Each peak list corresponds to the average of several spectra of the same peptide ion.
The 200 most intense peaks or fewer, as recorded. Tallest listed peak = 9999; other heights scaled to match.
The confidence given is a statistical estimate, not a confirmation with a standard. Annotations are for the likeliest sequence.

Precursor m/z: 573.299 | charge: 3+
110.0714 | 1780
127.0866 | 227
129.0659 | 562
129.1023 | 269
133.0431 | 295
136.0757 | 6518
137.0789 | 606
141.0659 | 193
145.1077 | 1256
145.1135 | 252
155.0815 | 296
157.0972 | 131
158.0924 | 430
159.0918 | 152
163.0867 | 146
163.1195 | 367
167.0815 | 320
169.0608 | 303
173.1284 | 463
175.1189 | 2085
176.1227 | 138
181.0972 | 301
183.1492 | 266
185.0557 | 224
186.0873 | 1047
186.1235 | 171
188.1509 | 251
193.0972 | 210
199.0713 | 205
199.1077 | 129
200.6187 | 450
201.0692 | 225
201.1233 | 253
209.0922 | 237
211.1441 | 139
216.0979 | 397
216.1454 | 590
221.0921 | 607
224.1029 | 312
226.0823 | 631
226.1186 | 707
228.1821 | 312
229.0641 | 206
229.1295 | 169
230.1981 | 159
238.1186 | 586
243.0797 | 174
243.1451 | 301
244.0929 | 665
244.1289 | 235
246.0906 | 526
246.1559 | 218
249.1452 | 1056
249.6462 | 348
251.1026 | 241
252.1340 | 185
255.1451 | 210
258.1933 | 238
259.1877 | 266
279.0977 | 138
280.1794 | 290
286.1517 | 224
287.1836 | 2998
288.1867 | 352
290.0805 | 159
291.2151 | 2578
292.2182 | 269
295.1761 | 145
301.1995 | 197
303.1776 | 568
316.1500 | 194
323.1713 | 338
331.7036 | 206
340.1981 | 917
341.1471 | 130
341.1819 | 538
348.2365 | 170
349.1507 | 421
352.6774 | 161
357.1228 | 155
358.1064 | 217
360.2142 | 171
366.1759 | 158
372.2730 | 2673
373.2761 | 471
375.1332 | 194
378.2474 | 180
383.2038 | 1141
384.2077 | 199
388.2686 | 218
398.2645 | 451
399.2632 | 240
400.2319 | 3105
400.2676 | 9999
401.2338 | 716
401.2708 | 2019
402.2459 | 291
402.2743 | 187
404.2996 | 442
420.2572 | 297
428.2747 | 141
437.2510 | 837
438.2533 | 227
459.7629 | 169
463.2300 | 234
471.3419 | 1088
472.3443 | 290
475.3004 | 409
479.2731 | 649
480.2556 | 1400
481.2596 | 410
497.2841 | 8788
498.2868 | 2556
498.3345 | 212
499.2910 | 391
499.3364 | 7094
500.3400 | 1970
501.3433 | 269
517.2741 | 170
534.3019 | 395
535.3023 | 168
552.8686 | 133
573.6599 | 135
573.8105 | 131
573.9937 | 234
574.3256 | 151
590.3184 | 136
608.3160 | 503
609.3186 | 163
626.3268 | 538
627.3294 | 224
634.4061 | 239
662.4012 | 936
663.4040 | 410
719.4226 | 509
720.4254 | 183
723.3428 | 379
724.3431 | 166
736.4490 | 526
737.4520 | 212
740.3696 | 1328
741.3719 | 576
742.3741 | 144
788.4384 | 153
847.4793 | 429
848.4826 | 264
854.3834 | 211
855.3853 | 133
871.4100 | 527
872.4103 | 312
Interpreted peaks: 175.1189 [y1 +R]; 246.1559 [y2 +A]; 303.1776 [y3 +G]; 400.2319 [y4 +P]; 200.6187 [y4^2]; 497.2841 [y5 +P]; 249.1452 [y5^2]; 626.3268 [y6 +E]; 740.3696 [y7 +N]; 871.4100 [y8 +M]; 216.1454 [b1 +(+144.10)-A]; 287.1836 [b2 +A]; 400.2676 [b3 +L]; 499.3364 [b4 +V]; 662.4012 [b5 +Y]; 719.4226 [b6 +G]; 847.4793 [b7 +Q]; 158.0924 [y1-NH3]; 229.1295 [y2-NH3]; 286.1517 [y3-NH3]; 383.2038 [y4-NH3]; 480.2556 [y5-NH3]; 608.3160 [y6-H2O]; 723.3428 [y7-NH3]; 854.3834 [y8-NH3]; 188.1509 [a1]; 259.1877 [a2]; 372.2730 [a3]; 471.3419 [a4]; 634.4061 [a5]; 127.0866 [int PG-CO]; 129.0659 [int GA]; 155.0815 [int PG]; 186.0873 [int GQ]; 193.0972 [int YG-CO]; 216.0979 [int NE-CO]; 221.0921 [int YG]; 226.0823 [int NE-H2O]; 226.1186 [int PGA]; 244.0929 [int NE]; 246.0906 [int MN]; 252.1340 [int PPG]; 323.1713 [int PPGA]; 341.1471 [int NEP]; 349.1507 [int YGQ]; 357.1228 [int MNE-H2O]; 375.1332 [int MNE]; 136.0757 [Y immonium]; 145.1077 [tag ion]; 137.0789 [Y immonium M+1]; 176.1227 [y1 M+1]; 201.1233 [y4^2 M+1]; 249.6462 [y5^2 M+1]; 288.1867 [b2 M+1]; 373.2761 [a3 M+1]; 384.2077 [y4-NH3 M+1]; 401.2338 [y4 M+1]; 401.2708 [b3 M+1]; 402.2743 [b3 M+2]; 472.3443 [a4 M+1]; 481.2596 [y5-NH3 M+1]; 498.2868 [y5 M+1]; 499.2910 [y5 M+2]; 500.3400 [b4 M+1]; 501.3433 [b4 M+2]; 609.3186 [y6-H2O M+1]; 627.3294 [y6 M+1]; 663.4040 [b5 M+1]; 720.4254 [b6 M+1]; 724.3431 [y7-NH3 M+1]; 741.3719 [y7 M+1]; 742.3741 [y7 M+2]; 848.4826 [b7 M+1]; 855.3853 [y8-NH3 M+1]; 872.4103 [y8 M+1]
Peptide matches:
#1 (+144.10)-AALVYGQMNEPPGAR, probability 99%
Molecular formula: C72[13C]3H120N21[15N]O22S
Calculated monoisotopic mass: 1716.8739 Da
Share of listed intensity explained: 77%
Bond coverage: 14 of 14
Order taken from the database: none

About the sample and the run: Sampled organism(s): Plasmodium falciparum. Fragmentation mode: HCD.